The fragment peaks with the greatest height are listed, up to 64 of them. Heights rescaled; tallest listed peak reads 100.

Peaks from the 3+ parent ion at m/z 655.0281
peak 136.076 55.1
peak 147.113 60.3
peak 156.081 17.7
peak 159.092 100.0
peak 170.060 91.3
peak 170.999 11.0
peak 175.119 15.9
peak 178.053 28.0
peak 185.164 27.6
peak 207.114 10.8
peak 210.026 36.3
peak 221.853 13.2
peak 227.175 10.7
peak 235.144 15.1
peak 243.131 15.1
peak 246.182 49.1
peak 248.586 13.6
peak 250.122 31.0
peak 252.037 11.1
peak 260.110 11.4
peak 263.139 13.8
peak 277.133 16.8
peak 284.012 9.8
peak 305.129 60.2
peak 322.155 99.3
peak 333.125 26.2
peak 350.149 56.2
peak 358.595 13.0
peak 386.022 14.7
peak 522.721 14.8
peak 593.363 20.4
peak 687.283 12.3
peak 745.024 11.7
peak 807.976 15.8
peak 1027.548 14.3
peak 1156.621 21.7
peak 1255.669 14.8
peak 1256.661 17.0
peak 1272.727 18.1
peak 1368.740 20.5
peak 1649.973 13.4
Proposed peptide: WYVLEPTIRPDYAIVK
Estimated confidence: 90%
Monoisotopic mass: 1962.0615 Da
Cleavages seen: 6 of 15
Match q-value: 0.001
Species: Leishmania tarentolae
Labelled peaks: 136.076 imm Y, 147.113 y1, 159.092 imm W, 235.144 internal-YV-CO, 243.131 internal-LE, 246.182 y2, 263.139 internal-YV, 322.155 a2, 350.149 b2, 593.363 y5, 1255.669 b10, 1272.727 y11

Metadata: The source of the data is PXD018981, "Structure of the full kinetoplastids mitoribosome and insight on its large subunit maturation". The study's record names Leishmania tarentolae and Trypanosoma cruzi cruzi. Digestion protease: trypsin. The instrument used was Q Exactive.